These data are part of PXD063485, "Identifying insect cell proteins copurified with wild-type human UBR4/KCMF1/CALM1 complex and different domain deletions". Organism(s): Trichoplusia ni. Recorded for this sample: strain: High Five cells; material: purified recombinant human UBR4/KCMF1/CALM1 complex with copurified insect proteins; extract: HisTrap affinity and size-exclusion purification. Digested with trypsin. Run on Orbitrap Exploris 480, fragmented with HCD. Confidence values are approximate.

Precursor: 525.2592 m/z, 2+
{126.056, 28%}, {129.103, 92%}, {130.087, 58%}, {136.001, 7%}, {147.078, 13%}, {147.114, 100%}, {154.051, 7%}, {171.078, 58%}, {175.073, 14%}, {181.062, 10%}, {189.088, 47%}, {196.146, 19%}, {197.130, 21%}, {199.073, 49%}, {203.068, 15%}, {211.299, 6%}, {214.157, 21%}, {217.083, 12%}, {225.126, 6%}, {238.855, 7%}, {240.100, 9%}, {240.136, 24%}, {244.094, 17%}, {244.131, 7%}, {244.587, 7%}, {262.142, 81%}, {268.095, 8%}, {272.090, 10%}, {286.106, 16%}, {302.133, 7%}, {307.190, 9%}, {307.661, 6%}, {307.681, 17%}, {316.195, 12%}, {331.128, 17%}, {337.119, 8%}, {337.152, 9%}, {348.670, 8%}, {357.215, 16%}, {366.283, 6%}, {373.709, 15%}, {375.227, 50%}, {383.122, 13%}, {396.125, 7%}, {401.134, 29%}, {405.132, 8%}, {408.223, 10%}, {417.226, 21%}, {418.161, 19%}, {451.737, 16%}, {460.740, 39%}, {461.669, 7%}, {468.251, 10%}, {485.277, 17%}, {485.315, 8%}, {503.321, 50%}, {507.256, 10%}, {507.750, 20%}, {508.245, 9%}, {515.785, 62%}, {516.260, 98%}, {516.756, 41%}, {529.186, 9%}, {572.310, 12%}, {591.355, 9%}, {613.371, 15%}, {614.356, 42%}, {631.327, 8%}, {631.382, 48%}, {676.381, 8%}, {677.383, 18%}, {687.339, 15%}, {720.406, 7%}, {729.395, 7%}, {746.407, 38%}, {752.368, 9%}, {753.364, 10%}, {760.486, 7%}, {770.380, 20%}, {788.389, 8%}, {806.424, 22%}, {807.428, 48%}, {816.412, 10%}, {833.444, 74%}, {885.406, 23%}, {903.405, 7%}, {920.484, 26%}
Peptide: ESSDQKLDK (0.99)
Theoretical neutral mass: 1048.5037 Da | Matched intensity: 68% | Cleavages seen: 8 of 8 | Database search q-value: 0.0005 | Source protein: Uncharacterized protein LOC113496134 (LOC113496134, A0A7E5VRY9) | Residues the ladder does not order: none
Peaks accounted for: y1+ at 147.114; y2+ at 262.142; y3+ at 375.227; y4+ at 503.321; y5+ at 631.382; y5++ at 316.195; y6+ at 746.407; y6++ at 373.709; y7+ at 833.444; y7++ at 417.226; y8+ at 920.484; y8++ at 460.740; b2+ at 217.083; b7+ at 788.389; b8+ at 903.405; y1-H2O+ at 129.103; y1-NH3+ at 130.087; y2-H2O+ at 244.131; y3-H2O+ at 357.215; y4-H2O+ at 485.315; y5-H2O+ at 613.371; y5-NH3+ at 614.356; y5-H2O++ at 307.190; y5-NH3++ at 307.681; y7-NH3+ at 816.412; y7-H2O++ at 408.223; y8-H2O++ at 451.737; b2-H2O+ at 199.073; b3-H2O+ at 286.106; b4-H2O+ at 401.134; b7-H2O+ at 770.380; b8-H2O+ at 885.406; a2+ at 189.088; prec-H2O++ at 516.260; prec-NH3++ at 516.756; int. SS-CO at 147.078; int. SS at 175.073; int. SD at 203.068; int. DQ at 244.094; int. SDQ at 331.128; int. SSDQ at 418.161; int. DQKL at 485.277